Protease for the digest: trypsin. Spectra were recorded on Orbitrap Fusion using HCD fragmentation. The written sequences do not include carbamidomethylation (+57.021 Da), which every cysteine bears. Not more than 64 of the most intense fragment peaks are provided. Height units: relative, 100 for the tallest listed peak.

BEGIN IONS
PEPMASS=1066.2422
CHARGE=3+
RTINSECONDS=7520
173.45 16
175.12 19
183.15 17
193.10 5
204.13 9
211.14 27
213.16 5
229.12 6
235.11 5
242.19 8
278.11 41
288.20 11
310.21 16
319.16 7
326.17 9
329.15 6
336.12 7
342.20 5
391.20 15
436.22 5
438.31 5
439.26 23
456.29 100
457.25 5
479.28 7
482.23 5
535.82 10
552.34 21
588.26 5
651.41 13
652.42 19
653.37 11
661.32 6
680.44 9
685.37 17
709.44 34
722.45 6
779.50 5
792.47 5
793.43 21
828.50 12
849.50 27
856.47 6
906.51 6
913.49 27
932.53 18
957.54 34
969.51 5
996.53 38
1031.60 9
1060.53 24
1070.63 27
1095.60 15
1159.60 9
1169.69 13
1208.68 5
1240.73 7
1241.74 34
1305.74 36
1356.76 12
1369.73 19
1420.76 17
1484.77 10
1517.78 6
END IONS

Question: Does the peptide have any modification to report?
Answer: Yes, specifically oxidation on M22 and oxidation on M24.

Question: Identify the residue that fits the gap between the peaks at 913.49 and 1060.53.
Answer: Between the peaks lies a gap of 147.04, matching methionine (M) with oxidation, for which the residue mass is 147.04.

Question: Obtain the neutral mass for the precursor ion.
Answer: 3195.705 Da [(m/z − 1.00728) × 3].

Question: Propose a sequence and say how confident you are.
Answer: YNLKPLVEIVATGTGGVDPLVM(ox)GM(ox)GPVPAIR [almost certain, 99%]

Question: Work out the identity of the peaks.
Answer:
| m/z | ion |
|---|---|
| 175.12 | y1 |
| 183.15 | PL-28 internal |
| 211.14 | PL internal |
| 213.16 | LV internal |
| 229.12 | VE internal |
| 242.19 | LK internal |
| 278.11 | b2 |
| 288.20 | y2 |
| 310.21 | PLV internal |
| 326.17 | DPL internal |
| 329.15 | GGVD internal |
| 342.20 | LVE internal |
| 391.20 | b3 |
| 438.31 | KPLV internal |
| 439.26 | PLVE internal |
| 456.29 | y4 |
| 457.25 | y9^2+ |
| 479.28 | b8^2+ |
| 535.82 | b9^2+ |
| 552.34 | PLVEI internal |
| 651.41 | PLVEIV internal |
| 652.42 | y6 |
| 653.37 | y13-64^2+ |
| 685.37 | y13^2+ |
| 709.44 | y7 |
| 792.47 | y8-64 |
| 828.50 | b7 |
| 849.50 | y9-64 |
| 856.47 | y8 |
| 913.49 | y9 |
| 957.54 | b8 |
| 996.53 | y10-64 |
| 1060.53 | y10 |
| 1070.63 | b9 |
| 1095.60 | y11-64 |
| 1159.60 | y11 |
| 1169.69 | b10 |
| 1208.68 | y12-64 |
| 1240.73 | b11 |
| 1305.74 | y13-64 |
| 1369.73 | y13 |
| 1420.76 | y14-64 |
| 1484.77 | y14 |

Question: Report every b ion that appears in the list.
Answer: b2, b3, b7, b8, b9, b10 and b11.

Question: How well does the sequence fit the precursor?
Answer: By calculation the m/z is 1066.2418, which means an error of +0.4 ppm.